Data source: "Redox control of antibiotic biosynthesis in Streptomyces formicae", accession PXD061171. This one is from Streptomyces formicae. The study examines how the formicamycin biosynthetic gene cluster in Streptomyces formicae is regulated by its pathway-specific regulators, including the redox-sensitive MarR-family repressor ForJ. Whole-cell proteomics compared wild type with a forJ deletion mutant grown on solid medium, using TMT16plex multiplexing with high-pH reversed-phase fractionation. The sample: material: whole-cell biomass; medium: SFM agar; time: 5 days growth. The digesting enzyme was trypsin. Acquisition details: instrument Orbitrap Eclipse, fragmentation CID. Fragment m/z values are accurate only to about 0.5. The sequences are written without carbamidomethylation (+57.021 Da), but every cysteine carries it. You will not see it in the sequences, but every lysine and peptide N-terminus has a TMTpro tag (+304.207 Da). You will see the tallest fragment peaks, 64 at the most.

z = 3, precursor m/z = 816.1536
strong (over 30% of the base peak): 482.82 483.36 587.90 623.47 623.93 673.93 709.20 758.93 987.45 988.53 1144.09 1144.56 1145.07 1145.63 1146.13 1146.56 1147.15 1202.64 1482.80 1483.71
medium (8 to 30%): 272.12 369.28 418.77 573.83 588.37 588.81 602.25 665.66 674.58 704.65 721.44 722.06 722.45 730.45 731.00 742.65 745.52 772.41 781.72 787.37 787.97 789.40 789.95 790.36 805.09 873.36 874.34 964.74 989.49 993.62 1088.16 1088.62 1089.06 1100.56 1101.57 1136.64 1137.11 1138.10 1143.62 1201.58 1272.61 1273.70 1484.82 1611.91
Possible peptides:
1) KVQPLATLNGTLCAVPR, very strong, 98%
Mods: only the fixed ones | Molecular formula: C96[13C]14H190N26[15N]4O29S | Theoretical neutral mass: 2445.4387 Da | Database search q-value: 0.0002 | Taxon: Streptomyces formicae | Precursor neutral mass: 2445.439 Da | Residues the ladder does not order: P4-L5, G10-L12, C13-V15
Peak assignments: 482.82 [b3++], 673.93 [b7++], 587.90 [b5++], 623.47 [b6++], 987.45 [y9], 1482.80 [y14], 787.97 [b9++], 873.36 [y8], 1201.58 [y11], 1088.62 [b15++], 369.28 [b1++], 1272.61 [y12], 1137.11 [b16++], 1100.56 [y10], 964.74 [b3], 730.45 [b8++], 418.77 [b2++], 602.25 [y5], 874.34 [y8 isotope], 272.12 [y2], 721.44 [b8-H2O++]